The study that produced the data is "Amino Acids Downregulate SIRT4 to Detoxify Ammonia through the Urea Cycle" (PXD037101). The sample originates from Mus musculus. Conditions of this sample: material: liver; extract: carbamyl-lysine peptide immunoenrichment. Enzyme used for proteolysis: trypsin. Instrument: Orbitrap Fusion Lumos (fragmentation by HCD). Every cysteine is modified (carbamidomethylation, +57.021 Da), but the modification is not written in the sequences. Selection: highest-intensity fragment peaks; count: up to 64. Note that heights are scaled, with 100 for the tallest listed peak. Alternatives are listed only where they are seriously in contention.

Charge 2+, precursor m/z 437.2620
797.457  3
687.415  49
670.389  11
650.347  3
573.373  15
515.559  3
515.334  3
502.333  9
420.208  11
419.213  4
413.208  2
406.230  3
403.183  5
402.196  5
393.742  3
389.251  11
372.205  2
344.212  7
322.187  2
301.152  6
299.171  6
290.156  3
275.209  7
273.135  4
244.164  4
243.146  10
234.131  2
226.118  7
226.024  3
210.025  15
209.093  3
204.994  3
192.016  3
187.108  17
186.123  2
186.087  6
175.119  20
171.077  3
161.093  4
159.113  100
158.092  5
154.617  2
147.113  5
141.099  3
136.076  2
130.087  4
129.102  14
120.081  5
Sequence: SVNALNKK
Certainty: almost certain
Molecular formula: C37H68N12O12
Calculated mass: 872.5080 Da
Mass error: +1.7 ppm
Bonds covered: 7 of 7
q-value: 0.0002
Stretches of unproven order: none
Fragment annotation: [(129.102, "y1-H2O"), (130.087, "y1-NH3"), (147.113, "y1"), (158.092, "internal-NA-CO"), (159.113, "a2"), (186.087, "internal-NA"), (187.108, "b2"), (243.146, "internal-NK"), (275.209, "y2"), (299.171, "internal-NAL"), (301.152, "b3"), (344.212, "y6 2+"), (389.251, "y3"), (393.742, "y7 2+"), (502.333, "y4"), (573.373, "y5"), (670.389, "y6-NH3"), (687.415, "y6")]